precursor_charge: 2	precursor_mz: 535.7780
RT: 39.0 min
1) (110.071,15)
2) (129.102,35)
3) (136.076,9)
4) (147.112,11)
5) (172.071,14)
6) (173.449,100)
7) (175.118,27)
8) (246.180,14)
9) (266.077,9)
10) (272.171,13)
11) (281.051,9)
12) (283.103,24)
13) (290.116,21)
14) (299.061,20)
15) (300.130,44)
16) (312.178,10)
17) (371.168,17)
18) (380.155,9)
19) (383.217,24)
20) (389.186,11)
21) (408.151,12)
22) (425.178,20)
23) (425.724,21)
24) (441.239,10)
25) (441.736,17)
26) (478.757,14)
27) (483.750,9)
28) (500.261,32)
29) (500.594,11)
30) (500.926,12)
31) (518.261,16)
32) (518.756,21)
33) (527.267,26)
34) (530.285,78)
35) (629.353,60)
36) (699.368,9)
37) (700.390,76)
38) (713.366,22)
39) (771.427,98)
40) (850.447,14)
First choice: NGQAAVFAHR [0.99]
PTMs: none; Formula: C46H71N17O13; Precursor mass error: -0.3 ppm; Share of listed intensity explained: 56%; Bonds covered: 9 of 9; Organism: [Clostridium] asparagiforme; Observed mass: 1069.541 Da; Order taken from the database: none
Matched peaks: y1 (175.118), y2 (312.178), y3 (383.217), y4 (530.285), y5 (629.353), y6 (700.390), y7 (771.427), y9(2+) (478.757), b2 (172.071), b3 (300.130), b4 (371.168), y8-NH3(2+) (441.736), b3-NH3 (283.103), b5-NH3 (425.178), parent-NH3(2+) (527.267), H immonium (110.071)

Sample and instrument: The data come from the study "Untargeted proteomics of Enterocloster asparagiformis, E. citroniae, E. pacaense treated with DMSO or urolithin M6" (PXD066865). Sample conditions: material: cell lysate; treatment: vehicle (DMSO); time: 4 h. Digestion was done with trypsin. MS used: Orbitrap Fusion.